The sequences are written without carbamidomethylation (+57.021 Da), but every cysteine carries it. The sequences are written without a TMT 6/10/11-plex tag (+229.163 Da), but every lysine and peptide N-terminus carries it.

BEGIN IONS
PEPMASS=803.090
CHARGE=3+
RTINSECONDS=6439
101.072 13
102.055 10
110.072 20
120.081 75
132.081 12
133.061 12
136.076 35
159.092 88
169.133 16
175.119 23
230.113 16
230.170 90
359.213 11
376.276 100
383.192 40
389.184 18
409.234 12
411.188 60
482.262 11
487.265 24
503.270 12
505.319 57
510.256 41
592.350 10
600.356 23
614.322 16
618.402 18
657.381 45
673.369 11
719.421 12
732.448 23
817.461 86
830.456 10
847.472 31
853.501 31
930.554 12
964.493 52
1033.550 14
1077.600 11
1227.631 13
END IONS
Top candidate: unknown

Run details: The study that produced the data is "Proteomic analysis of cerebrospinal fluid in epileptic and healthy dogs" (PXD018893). The sample originates from Canis lupus familiaris. Experimental condition: material: cerebrospinal fluid. The proteins had been digested by trypsin. Data were collected on Q Exactive Plus.